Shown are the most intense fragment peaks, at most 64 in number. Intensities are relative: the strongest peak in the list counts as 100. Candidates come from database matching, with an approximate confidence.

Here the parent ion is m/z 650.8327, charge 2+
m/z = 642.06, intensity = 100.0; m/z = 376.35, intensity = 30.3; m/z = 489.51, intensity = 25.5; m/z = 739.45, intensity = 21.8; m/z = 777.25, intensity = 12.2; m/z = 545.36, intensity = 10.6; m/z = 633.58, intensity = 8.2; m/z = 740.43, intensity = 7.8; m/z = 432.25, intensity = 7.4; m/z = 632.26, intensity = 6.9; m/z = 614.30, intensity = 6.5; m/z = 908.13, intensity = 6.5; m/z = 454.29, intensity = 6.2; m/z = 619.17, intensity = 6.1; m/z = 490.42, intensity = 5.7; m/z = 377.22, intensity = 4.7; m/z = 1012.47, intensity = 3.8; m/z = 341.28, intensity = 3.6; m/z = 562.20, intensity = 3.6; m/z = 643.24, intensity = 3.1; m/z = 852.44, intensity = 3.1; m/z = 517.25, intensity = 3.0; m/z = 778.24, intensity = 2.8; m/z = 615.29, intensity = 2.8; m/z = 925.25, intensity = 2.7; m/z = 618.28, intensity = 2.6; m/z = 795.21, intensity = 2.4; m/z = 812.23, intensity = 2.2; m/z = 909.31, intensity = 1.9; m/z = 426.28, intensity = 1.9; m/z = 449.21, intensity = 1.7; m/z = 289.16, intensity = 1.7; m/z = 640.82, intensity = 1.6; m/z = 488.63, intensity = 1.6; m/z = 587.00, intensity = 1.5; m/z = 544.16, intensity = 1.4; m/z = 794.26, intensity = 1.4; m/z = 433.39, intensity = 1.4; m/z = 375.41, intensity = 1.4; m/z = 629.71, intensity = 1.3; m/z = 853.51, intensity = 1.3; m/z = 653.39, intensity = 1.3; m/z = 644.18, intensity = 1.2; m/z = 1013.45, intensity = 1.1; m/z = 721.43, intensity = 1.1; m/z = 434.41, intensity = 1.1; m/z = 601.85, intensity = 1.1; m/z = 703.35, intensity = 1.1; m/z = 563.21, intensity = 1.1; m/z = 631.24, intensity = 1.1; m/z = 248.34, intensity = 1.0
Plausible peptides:
* QC[+57.0215]C[+57.0215]ISYLK[+229.1629] [99%]
Modified residues: carbamidomethylation on C2, carbamidomethylation on C3 and a TMT 6/10/11-plex tag on K8; Formula: C53[13C]4H94N13[15N]O16S2; Error: -0.7 ppm; Matched intensity: 73%; Bond coverage: 5 of 7; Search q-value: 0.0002; Organism: Mus musculus; Residues the ladder does not order: Q1-C2, S5-Y6
Annotated peaks:
376.35 y1
489.51 y2
739.45 y4
852.44 y5
1012.47 y6
562.20 b4
812.23 b6
925.25 b7
432.25 b3-NH3
545.36 b4-NH3
632.26 b5-NH3
795.21 b6-NH3
642.06 prec-H2O(2+)
377.22 y1+i
433.39 b3-NH3+i
490.42 y2+i
563.21 b4+i
740.43 y4+i
853.51 y5+i
1013.45 y6+i

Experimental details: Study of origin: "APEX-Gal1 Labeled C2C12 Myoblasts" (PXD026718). The sample originates from Mus musculus. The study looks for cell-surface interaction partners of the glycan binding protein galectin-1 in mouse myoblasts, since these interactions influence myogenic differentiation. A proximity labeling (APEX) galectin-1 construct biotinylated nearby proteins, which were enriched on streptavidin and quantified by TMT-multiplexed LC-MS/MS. Recorded for this sample: strain: C2C12; material: myoblast cells; treatment: APEX-galectin-1 proximity labeling; extract: streptavidin enrichment of biotinylated proteins. Proteins were subjected to digestion with trypsin. The peptide ions were fragmented by CID; the mass spectrometer was Orbitrap Fusion. Fragment tolerance: 0.5 m/z.